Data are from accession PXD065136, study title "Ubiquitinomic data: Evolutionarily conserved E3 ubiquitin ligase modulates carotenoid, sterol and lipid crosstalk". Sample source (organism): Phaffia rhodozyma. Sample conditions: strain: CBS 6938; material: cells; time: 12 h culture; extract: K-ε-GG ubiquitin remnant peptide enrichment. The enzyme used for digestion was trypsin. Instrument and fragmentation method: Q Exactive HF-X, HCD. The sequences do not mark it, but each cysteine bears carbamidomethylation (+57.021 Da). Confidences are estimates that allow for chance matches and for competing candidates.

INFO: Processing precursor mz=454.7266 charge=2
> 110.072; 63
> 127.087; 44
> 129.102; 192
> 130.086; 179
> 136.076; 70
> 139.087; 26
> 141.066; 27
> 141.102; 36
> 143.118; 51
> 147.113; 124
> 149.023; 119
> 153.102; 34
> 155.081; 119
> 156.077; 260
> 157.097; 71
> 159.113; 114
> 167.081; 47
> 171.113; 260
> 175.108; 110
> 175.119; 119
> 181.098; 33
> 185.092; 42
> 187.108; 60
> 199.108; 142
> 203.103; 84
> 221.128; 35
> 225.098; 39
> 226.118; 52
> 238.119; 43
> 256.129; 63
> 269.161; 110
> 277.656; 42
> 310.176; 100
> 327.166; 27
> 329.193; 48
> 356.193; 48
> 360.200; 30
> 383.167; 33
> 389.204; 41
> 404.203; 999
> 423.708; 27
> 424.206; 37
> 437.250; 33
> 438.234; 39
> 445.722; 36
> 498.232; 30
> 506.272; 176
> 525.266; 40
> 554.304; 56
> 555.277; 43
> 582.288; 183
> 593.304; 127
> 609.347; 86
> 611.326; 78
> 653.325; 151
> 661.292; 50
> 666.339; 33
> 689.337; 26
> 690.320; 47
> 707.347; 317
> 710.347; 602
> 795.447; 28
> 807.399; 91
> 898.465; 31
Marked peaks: 147.113 y1; 310.176 y2; 438.234 y4; 525.266 y5; 582.288 y6; 653.325 y7; 710.347 y8; 807.399 y9; 404.203 y9++; 199.108 b2; 256.129 b3; 327.166 b4; 129.102 y1-H2O; 130.086 y1-NH3; 181.098 b2-H2O; 238.119 b3-H2O; 171.113 a2; 445.722 prec-H2O++; 127.087 PG-CO internal; 155.081 PG internal; 226.118 PGA internal; 136.076 imm. Y
Candidate peptides:
  TPGAGSGAYK (0.99)
Modifications: none
Calculated monoisotopic mass: 907.4399 Da
Precursor mass error: -1.4 ppm
Matched intensity: 55%
Precursor neutral mass: 907.439 Da
Order taken from the database: G7-A8